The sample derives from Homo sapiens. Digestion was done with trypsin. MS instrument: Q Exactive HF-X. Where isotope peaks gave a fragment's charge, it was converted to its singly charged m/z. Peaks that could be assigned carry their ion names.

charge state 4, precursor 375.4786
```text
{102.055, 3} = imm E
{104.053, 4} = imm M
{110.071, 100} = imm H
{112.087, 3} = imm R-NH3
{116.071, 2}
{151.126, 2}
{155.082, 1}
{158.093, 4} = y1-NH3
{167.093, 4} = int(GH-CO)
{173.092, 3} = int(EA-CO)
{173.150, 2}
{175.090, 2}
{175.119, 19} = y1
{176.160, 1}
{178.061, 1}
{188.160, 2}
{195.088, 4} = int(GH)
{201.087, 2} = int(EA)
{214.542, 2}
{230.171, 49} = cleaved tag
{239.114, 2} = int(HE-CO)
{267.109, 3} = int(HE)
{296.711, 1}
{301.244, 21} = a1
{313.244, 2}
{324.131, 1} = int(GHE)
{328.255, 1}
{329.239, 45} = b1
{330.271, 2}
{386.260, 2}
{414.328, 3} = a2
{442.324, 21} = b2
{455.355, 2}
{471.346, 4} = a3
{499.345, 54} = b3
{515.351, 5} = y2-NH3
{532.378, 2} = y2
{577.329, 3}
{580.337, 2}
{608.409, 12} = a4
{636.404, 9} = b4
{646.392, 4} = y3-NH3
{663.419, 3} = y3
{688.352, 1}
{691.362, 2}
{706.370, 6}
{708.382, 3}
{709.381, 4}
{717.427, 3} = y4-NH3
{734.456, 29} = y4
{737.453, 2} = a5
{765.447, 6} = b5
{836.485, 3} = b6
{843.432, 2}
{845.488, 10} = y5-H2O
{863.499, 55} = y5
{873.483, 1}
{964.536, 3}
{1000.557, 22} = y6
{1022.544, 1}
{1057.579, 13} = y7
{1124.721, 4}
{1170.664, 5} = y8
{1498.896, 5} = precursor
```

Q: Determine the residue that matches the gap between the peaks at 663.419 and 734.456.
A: Subtraction gives 71.037, which matches the residue mass of alanine (A) (71.037).

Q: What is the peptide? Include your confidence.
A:
* [TMT6plex]-VLGHEAMK[TMT6plex]R (prob. 0.99)

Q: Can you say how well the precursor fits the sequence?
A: By calculation the m/z is 375.4787, which means an error of -0.2 ppm.

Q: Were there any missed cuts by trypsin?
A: Uncut after K8; total 1.